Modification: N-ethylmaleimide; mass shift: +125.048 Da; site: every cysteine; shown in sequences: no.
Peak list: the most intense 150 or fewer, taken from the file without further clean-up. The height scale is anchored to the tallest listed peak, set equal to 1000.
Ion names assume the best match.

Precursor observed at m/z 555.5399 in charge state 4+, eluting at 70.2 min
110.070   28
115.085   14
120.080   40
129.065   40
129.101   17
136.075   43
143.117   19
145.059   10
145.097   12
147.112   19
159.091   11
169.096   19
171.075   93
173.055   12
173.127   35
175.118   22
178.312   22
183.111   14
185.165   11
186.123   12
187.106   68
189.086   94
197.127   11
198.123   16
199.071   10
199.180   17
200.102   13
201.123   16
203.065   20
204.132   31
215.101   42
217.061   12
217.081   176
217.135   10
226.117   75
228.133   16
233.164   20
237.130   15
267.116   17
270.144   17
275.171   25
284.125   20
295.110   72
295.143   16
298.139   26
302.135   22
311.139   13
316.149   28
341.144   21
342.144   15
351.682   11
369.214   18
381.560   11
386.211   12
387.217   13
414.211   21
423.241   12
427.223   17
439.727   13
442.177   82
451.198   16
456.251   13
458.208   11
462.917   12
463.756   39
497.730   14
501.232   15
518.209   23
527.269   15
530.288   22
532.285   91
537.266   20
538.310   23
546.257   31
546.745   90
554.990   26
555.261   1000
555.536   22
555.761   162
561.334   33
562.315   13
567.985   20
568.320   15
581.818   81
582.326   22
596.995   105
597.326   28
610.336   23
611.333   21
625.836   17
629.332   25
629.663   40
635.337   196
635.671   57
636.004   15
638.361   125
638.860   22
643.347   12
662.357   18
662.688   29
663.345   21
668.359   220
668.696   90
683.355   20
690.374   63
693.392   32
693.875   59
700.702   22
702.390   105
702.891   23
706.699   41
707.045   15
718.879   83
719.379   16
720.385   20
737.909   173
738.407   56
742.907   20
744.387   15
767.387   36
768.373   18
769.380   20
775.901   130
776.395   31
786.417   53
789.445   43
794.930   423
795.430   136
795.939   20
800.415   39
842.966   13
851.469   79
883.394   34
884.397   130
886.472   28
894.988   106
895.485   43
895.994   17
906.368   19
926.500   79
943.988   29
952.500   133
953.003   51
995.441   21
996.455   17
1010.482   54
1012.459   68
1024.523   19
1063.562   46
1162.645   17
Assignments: 175.118 [y1 +R] | 561.334 [y5] | 690.374 [y6 +E] | 789.445 [y7 +V] | 926.500 [y8 +H] | 463.756 [y8²⁺] | 1063.562 [y9 +H] | 532.285 [y9²⁺] | 581.818 [y10²⁺ +V] | 638.361 [y11²⁺ +I] | 702.390 [y12²⁺ +Q] | 737.909 [y13²⁺ +A] | 794.930 [y14²⁺ +N] | 530.288 [y14³⁺] | 851.469 [y15²⁺ +I] | 567.985 [y15³⁺] | 894.988 [y16²⁺ +S] | 596.995 [y16³⁺] | 952.500 [y17²⁺ +D] | 635.337 [y17³⁺] | 668.359 [y18³⁺ +V] | 706.699 [y19³⁺ +D] | 217.081 [b2 +TD] | 316.149 [b3 +V] | 518.209 [b5 +DS] | 693.875 [y12-NH3²⁺] | 786.417 [y14-NH3²⁺] | 842.966 [y15-NH3²⁺] | 886.472 [y16-NH3²⁺] | 943.988 [y17-NH3²⁺] | 199.071 [b2-H2O] | 298.139 [b3-H2O] | 189.086 [a2] | 555.536 [prec⁴⁺] | 173.127 [internal-SI-CO] | 183.111 [internal-SI-H2O] | 187.106 [internal-DV-CO] | 200.102 [internal-AQ] | 201.123 [internal-SI] | 203.065 [internal-DS] | 215.101 [internal-DV] | 228.133 [internal-IN] | 284.125 [internal-VDS-H2O] | 302.135 [internal-VDS] | 110.070 [imm(H)] | 568.320 [y15³⁺ M+1] | 597.326 [y16³⁺ M+1] | 635.671 [y17³⁺ M+1] | 636.004 [y17³⁺ M+2] | 638.860 [y11²⁺ M+1] | 668.696 [y18³⁺ M+1] | 702.891 [y12²⁺ M+1] | 738.407 [y13²⁺ M+1] | 795.430 [y14²⁺ M+1] | 795.939 [y14²⁺ M+2] | 895.485 [y16²⁺ M+1] | 895.994 [y16²⁺ M+2] | 953.003 [y17²⁺ M+1]
Interpretation: TDVDSINAQIVHHVETTLAR
P(correct): 99%
Not ruled out: none in contention
Modified residues: none
Molecular formula: C94H155N29O33
Calculated monoisotopic mass: 2218.1342 Da
Precursor mass error: -1.7 ppm

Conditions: The study's record names Yarrowia lipolytica and Rhodotorula toruloides. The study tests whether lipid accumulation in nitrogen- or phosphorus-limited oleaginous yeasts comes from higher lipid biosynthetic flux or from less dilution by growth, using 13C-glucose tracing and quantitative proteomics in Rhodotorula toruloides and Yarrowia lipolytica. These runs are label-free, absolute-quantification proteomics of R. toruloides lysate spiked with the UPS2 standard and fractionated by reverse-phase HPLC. Recorded for this sample: strain: IFO0880; material: cells; method: label-free data-dependent acquisition, Orbitrap Fusion Lumos. Digestion of the proteins employed trypsin. Precursors were fragmented using HCD.